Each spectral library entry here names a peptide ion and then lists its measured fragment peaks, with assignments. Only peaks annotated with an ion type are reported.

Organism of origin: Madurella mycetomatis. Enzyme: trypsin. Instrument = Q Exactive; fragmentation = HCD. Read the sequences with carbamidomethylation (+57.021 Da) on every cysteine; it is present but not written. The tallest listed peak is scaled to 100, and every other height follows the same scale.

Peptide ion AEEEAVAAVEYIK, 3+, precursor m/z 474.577
MZ=147.113|INT=49 <y(1)>
MZ=173.092|INT=56 <a(2)>
MZ=201.087|INT=94 <b(2)>
MZ=242.149|INT=25 <internal-AVA>
MZ=260.197|INT=63 <y(2)>
MZ=300.155|INT=56 <internal-EAV>
MZ=312.120|INT=46 <b(3)-H2O>
MZ=330.130|INT=100 <b(3)>
MZ=423.263|INT=30 <y(3)>
MZ=441.161|INT=43 <b(4)-H2O>
MZ=530.207|INT=42 <b(5)>
MZ=552.304|INT=62 <y(4)>
MZ=651.377|INT=37 <y(5)>
MZ=722.407|INT=79 <y(6)>
Confidence in the match: confident